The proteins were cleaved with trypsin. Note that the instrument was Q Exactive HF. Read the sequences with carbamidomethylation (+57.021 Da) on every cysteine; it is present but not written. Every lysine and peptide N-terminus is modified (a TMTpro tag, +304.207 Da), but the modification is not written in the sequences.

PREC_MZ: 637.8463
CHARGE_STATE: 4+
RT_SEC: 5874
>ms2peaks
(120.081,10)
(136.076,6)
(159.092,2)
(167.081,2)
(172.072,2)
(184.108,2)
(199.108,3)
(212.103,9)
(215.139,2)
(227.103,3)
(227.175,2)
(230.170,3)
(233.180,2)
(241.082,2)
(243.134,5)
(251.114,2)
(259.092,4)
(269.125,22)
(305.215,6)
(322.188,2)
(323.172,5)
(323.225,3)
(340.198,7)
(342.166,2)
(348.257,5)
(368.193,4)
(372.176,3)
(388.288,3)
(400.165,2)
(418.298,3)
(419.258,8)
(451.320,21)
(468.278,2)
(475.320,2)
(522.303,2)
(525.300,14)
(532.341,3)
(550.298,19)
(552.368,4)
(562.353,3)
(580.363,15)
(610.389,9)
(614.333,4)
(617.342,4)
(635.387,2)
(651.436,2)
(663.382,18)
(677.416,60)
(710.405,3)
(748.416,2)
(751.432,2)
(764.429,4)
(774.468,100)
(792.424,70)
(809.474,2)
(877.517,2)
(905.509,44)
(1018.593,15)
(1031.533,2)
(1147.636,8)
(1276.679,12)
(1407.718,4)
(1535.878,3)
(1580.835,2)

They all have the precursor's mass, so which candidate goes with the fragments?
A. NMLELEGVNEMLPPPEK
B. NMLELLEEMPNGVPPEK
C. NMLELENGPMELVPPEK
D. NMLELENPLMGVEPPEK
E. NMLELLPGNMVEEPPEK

B

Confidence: 0.99
Explained peaks: int NG at 172.072 | int PN-CO at 184.108 | int PE-CO at 199.108 | int PN at 212.103 | int LE-CO at 215.139 | int PE at 227.103 | int LL at 227.175 | int EE-H2O at 241.082 | int LE at 243.134 | int EE at 259.092 | int PNG at 269.125 | whole tag at 305.215 | int PNGV at 368.193 | int LEE at 372.176 | int MPNG at 400.165 | b_1 at 419.258 | y_1 at 451.320 | a_2 at 522.303 | b_2 at 550.298 | y_2-H2O at 562.353 | y_2 at 580.363 | a_3 at 635.387 | b_3 at 663.382 | y_3 at 677.416 | a_4 at 764.429 | y_4 at 774.468 | b_4 at 792.424 | a_5 at 877.517 | b_5 at 905.509 | b_6 at 1018.593 | b_7 at 1147.636 | b_8 at 1276.679 | b_9 at 1407.718